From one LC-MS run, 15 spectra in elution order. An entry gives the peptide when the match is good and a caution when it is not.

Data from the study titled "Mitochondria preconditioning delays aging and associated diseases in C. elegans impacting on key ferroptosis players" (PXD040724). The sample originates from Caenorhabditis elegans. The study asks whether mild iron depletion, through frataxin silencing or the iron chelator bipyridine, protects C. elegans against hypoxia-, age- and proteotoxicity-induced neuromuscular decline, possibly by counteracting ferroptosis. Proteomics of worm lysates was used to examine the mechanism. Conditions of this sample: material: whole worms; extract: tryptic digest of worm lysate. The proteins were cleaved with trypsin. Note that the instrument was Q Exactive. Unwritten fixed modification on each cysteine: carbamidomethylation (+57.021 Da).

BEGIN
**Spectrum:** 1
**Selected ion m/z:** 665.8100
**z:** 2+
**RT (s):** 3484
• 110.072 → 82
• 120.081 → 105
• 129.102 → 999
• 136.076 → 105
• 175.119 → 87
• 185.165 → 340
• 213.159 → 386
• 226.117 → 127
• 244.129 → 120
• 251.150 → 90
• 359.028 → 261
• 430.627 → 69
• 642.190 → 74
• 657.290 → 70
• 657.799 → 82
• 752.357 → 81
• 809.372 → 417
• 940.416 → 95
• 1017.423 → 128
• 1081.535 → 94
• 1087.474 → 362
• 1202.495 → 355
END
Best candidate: KDFMGEEVYGR
Match probability: 0.99
Ions assigned: imm(F) (120.08), imm(Y) (136.08), y1 (175.12), b2-18 (226.12), b2 (244.13), precursor-17^2+ (657.29), y6 (752.36), y7 (809.37), y8 (940.42), y9 (1087.47), y10 (1202.50)

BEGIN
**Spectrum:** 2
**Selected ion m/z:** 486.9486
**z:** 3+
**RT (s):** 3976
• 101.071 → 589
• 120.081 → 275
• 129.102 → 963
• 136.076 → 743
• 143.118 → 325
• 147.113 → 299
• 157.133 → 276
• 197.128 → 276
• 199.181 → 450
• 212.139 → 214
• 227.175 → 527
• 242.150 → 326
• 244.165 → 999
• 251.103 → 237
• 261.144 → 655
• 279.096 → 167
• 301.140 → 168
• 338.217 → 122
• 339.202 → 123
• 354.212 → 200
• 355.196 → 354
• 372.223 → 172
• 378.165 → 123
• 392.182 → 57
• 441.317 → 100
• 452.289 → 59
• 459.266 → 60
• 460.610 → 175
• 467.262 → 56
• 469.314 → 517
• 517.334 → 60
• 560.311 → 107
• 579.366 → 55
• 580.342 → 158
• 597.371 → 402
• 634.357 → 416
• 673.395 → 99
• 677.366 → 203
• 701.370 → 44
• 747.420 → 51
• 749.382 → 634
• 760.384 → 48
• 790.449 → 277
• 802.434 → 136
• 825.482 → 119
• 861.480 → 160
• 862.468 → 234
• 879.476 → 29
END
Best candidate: KVQIQIDYVQPK
Match probability: 0.99
Ions assigned: imm(Q) (101.07), y1-18 (129.10), imm(Y) (136.08), y1 (147.11), internal QI (242.15), y2 (244.17), internal DY-28 (251.10), internal DY (279.10), b3-18 (338.22), b3-17 (339.20), y3-18 (354.21), y3-17 (355.20), y3 (372.22), internal DYV (378.17), internal IDY (392.18), a4 (441.32), b4-17 (452.29), b4 (469.31), b5-18 (579.37), b5-17 (580.34), b5 (597.37), y5 (634.36), y6 (749.38), b7 (825.48), y7 (862.47)

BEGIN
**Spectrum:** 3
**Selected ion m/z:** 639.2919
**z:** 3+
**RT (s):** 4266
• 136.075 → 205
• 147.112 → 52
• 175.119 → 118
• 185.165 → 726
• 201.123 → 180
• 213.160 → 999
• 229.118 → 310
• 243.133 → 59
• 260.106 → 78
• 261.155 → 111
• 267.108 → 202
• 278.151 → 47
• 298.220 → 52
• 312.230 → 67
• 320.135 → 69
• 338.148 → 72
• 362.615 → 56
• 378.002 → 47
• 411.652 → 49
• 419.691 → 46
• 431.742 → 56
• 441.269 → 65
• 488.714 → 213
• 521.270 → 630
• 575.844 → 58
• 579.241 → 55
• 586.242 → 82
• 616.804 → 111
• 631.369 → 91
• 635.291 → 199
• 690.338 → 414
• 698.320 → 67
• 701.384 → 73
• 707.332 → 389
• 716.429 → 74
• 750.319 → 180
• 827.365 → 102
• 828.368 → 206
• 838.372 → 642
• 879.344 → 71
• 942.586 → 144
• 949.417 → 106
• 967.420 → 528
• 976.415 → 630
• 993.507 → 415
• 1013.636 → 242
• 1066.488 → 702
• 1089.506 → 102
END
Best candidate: LENADHFLPEDCNSVR
Match probability: 0.90
Ions assigned: y1 (175.12), b2 (243.13), y8^2+ (488.71), y5 (635.29), y6 (750.32), b7 (827.37), y14-18^2+ (828.37), y8 (976.42), y9 (1089.51)
Looks chimeric with: VLVEMGEPYNK [z=2] - y1 (147.11), b2 (213.16), y2 (261.16), b3 (312.23), b4 (441.27), y4 (521.27), y6 (707.33), y7 (838.37), y8 (967.42), y9 (1066.49)

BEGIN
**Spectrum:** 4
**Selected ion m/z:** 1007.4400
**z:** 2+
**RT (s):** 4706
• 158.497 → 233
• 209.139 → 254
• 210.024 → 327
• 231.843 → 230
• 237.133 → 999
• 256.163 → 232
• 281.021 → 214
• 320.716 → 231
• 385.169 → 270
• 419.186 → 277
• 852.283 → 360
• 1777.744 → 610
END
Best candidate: HVADYMTYLKEEDEDR
Match probability: 0.60
Ions assigned: a2 (209.14), b2 (237.13), y3 (419.19), y14 (1777.74)

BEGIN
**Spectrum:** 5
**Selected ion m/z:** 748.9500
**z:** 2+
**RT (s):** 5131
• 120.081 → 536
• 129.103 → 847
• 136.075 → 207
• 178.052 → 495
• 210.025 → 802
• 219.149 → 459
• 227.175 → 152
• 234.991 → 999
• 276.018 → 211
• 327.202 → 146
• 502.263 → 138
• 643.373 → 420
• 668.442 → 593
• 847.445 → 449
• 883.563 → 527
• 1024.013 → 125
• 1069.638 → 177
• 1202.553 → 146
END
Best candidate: LVNTWSKPIIIGR
Match probability: 0.90
Ions assigned: b3 (327.20), y6 (668.44), y8 (883.56), y9 (1069.64)

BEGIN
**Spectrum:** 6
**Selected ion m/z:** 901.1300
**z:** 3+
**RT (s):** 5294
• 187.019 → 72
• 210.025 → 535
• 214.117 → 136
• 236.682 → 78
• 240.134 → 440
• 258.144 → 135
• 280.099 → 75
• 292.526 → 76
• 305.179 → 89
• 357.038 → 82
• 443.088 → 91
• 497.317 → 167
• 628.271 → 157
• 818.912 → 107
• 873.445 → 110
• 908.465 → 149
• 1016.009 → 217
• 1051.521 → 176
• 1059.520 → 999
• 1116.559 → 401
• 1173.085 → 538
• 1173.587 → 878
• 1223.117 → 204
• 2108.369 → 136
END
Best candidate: GSIVNISSQAAIRPLDNHTVYCASK
Match probability: 0.90
Ions assigned: internal VN (214.12), b3-18 (240.13), b3 (258.14), y3 (305.18), y5 (628.27), y16^2+ (908.47), y18^2+ (1016.01), y19^2+ (1059.52), y21^2+ (1173.09), y21^2+ 13C (1173.59)

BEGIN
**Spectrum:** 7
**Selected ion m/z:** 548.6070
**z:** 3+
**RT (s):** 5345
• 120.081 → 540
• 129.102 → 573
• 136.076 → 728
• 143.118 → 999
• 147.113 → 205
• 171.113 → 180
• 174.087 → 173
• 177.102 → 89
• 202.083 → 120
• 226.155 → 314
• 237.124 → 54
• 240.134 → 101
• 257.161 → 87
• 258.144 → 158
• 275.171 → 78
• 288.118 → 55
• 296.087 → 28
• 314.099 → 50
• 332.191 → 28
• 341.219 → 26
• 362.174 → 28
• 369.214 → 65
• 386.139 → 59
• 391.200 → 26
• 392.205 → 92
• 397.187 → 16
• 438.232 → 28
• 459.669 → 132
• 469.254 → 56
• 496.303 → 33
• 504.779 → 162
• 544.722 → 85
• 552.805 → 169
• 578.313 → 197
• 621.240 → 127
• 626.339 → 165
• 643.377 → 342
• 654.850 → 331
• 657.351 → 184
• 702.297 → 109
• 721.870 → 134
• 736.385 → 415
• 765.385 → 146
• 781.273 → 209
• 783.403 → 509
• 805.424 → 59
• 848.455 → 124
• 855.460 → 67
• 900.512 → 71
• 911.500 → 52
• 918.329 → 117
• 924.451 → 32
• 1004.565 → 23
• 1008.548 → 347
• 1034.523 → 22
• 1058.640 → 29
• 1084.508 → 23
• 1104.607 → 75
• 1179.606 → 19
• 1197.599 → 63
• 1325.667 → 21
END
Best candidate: NSESAFPKPTFSFGK
Match probability: 0.99
Ions assigned: imm(F) (120.08), y1-18 (129.10), y1 (147.11), a2 (174.09), b2 (202.08), internal ESA (288.12), b3-17 (314.10), y7^2+ (392.21), y4 (438.23), y9^2+ (504.78), y10^2+ (578.31), y12^2+ (657.35), y13^2+ (721.87), y14^2+ (765.39), y7 (783.40), y8 (911.50), y9 (1008.55)
Looks chimeric with: GIYGFGFEKPSAIQK [z=3] - b2 (171.11), y2 (275.17), b4 (391.20), y6 (643.38), y8 (900.51), y10 (1104.61)

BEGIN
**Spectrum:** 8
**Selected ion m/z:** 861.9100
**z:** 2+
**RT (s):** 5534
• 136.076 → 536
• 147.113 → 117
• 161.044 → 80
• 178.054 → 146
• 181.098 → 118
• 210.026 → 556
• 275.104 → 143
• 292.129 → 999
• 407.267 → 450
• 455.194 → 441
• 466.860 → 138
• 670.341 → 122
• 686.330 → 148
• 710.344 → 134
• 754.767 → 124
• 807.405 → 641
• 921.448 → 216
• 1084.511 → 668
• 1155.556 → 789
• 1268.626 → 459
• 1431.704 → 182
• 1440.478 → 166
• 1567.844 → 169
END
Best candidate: YQYIAYNPTTMTTR
Match probability: 0.99
Ions assigned: imm(Y) (136.08), b2-17 (275.10), b2 (292.13), b3 (455.19), y6 (710.34), y7 (807.41), y8 (921.45), y9 (1084.51), y10 (1155.56), y11 (1268.63), y12 (1431.70)

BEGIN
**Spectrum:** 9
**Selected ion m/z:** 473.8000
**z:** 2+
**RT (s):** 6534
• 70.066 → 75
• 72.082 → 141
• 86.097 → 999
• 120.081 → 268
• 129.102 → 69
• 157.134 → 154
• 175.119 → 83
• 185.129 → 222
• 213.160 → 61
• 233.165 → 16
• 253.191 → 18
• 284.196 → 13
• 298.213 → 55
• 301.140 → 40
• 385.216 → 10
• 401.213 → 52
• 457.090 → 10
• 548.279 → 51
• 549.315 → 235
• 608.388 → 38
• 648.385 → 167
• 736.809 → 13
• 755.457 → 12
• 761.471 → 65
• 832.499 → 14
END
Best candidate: LAIVFLNR at M+1
Match probability: 0.85
Ions assigned: imm(V) (72.08), imm(L/I) (86.10), imm(F) (120.08), a2 (157.13), y1 (175.12), b2 (185.13), internal IV (213.16), internal AIV (284.20), b3 (298.21), y3-17 (385.22), y4 (549.32), y5 (648.39), y6 (761.47), y7 (832.50)

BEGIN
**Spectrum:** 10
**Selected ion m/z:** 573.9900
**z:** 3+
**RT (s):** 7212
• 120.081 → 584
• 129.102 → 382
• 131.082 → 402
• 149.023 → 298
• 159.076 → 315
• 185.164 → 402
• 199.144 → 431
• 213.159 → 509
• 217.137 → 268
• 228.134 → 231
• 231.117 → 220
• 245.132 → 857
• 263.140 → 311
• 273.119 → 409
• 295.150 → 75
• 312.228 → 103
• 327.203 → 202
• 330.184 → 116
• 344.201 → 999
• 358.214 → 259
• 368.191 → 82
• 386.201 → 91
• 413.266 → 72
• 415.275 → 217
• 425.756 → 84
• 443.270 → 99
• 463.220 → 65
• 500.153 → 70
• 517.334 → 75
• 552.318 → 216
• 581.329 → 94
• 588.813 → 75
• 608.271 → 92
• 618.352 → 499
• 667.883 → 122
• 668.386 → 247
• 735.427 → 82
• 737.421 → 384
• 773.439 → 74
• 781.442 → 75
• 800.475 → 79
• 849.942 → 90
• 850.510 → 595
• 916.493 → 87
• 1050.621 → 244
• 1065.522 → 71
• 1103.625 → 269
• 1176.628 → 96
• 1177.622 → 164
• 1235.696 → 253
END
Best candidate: SANLVGQSIIGYLEKK
Match probability: 0.99
Ions assigned: y1-18 (129.10), a2 (131.08), b2 (159.08), b3 (273.12), internal NLV (327.20), b4-18 (368.19), b4 (386.20), y7^2+ (425.76), internal GYLE (463.22), y4 (517.33), y10-17^2+ (581.33), y11^2+ (618.35), y12^2+ (667.88), y6 (737.42), y14^2+ (781.44), y7 (850.51), y9 (1050.62), y11 (1235.70)

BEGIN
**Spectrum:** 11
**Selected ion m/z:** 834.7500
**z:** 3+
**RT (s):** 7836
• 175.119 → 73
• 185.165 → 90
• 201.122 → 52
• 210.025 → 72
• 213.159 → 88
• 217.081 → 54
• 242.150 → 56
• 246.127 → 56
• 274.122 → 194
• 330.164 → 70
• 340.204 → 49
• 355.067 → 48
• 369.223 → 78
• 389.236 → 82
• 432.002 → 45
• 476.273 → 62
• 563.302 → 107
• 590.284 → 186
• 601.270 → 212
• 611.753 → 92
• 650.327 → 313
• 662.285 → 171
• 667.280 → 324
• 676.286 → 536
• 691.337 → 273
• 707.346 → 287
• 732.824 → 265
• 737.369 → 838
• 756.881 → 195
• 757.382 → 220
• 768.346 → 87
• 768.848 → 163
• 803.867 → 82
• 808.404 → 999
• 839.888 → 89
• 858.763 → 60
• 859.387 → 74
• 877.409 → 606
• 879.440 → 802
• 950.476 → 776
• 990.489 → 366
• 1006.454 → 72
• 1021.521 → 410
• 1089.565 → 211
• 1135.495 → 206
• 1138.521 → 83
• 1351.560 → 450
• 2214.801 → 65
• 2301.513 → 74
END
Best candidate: FKQEHELECVIVLWTANTER
Match probability: 0.90
Ions assigned: y1 (175.12), y5 (590.28), b9^2+ (601.27), y6 (691.34), b11^2+ (707.35), b12^2+ (756.88), b12^2+ 13C (757.38), y7 (877.41), y8 (990.49), y9 (1089.57)

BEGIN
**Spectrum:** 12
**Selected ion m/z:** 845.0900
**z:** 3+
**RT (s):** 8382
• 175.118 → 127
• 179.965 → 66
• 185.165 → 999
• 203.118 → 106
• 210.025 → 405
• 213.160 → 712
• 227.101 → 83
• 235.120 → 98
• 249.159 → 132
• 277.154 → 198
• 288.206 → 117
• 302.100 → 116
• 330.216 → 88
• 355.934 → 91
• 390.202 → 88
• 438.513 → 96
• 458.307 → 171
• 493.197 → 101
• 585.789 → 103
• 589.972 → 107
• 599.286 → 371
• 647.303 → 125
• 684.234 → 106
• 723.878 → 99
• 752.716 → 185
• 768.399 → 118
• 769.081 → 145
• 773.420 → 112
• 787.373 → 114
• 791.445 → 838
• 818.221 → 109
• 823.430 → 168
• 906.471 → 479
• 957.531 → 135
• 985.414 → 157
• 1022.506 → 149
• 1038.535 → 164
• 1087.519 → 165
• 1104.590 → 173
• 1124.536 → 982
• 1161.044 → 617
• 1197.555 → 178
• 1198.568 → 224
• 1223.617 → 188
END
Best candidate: VIFGQDAGHSGQLVSMDGFEAVIR
Match probability: 0.90
Ions assigned: y1 (175.12), a2 (185.17), b2 (213.16), y2 (288.21), y4 (458.31), b12^2+ (599.29), b13-17^2+ (647.30), y13-18^2+ (723.88), y7-18 (773.42), y7 (791.45), y8 (906.47), y21^2+ (1087.52), y10 (1124.54), y22^2+ (1161.04), b12 (1197.56), b12 13C (1198.57), y11 (1223.62)

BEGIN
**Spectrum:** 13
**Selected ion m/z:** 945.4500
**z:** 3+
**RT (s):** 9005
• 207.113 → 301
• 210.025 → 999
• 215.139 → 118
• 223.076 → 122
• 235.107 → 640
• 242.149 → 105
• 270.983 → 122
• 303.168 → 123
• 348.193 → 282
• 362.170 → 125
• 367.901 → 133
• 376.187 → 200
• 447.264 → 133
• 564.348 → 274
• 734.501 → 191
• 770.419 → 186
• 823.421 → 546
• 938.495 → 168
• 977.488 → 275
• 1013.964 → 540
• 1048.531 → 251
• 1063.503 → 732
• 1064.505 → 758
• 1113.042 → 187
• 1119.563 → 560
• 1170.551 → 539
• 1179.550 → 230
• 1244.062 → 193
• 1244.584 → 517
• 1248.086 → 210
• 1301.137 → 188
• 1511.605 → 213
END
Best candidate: SFLFDVVSNSYNGHDVDKMDYLLR
Match probability: 0.90
Ions assigned: a2 (207.11), b2 (235.11), b3 (348.19), internal FDV (362.17), internal LFD (376.19), y4 (564.35), y7 (938.50), y17^2+ (1013.96), y18^2+ (1063.50), y19^2+ (1113.04), y20^2+ (1170.55), y21^2+ (1244.06)

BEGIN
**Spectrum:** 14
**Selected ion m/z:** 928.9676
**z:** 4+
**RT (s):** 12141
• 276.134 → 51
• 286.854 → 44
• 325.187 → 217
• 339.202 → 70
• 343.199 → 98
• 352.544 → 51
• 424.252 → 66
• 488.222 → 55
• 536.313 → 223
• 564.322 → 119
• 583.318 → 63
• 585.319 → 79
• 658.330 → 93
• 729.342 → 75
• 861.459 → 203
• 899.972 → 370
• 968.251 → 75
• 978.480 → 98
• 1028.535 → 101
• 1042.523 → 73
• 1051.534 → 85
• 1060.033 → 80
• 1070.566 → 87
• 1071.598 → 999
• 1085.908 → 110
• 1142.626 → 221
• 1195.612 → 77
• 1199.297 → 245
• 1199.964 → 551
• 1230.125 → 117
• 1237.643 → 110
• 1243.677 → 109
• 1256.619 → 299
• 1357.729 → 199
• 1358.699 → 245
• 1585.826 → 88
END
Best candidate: VFFGIVDYEDAPQIFQQMNLNTAPILYHFGPK
Match probability: 0.90
Ions assigned: internal PQI (339.20), y9^2+ (536.31), b5 (564.32), y5 (585.32), y7 (861.46), y18-17^2+ (1051.53), y18^2+ (1060.03), y9 (1071.60), y10 (1142.63), y11 (1243.68), y12 (1357.73)

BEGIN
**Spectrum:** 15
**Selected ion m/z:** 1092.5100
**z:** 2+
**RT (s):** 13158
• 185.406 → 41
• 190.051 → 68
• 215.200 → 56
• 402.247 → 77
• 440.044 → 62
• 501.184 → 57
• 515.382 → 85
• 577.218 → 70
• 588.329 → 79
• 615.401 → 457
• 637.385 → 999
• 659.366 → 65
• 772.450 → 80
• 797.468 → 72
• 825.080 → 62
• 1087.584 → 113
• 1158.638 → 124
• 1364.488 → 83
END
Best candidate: MMEDYENLASDLLAWINR
Match probability: 0.90
Ions assigned: y3 (402.25), y4 (588.33), y5 (659.37), y6 (772.45), y9 (1087.58), y10 (1158.64)